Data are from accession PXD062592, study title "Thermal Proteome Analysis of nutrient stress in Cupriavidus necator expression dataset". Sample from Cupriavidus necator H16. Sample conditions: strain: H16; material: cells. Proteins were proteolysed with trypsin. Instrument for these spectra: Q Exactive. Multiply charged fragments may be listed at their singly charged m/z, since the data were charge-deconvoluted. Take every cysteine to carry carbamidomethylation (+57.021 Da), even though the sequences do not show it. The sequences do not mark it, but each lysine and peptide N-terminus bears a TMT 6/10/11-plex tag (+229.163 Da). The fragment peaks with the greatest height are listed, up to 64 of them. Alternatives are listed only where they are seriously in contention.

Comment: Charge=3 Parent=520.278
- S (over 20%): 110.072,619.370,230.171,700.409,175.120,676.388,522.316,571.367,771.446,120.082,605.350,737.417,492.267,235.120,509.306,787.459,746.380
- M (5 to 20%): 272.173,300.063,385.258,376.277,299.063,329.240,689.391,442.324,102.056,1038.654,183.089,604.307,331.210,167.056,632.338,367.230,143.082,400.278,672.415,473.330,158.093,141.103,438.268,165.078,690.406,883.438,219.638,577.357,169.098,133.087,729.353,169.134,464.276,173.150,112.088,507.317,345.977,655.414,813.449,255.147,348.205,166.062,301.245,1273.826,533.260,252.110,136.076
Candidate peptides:
1. HAALDAFGTDVGR: highly likely
PTMs: only the fixed ones
Chemical formula: C65[13C]4H108N19[15N]O21
Theoretical neutral mass: 1557.8102 Da
Intensity explained: 31%
Bond coverage: 7 of 12
Interpreted peaks:
m/z 175.120: y1
m/z 331.210: y3
m/z 604.307: y6
m/z 367.230: b1
m/z 438.268: b2
m/z 219.638: b2^2+
m/z 509.306: b3
m/z 737.417: b5
m/z 158.093: y1-17
m/z 110.072: Imm-H
m/z 112.088: Imm-R-17
m/z 120.082: Imm-F
m/z 230.171: intact tag
Another precursor seems to contribute: DFLAHNNLTER, charge 3, m/z 520.28; its peaks: b2 492.267, b3 605.350, y5 632.338, b4 676.388, y6 746.380, b5 813.449, y7 883.438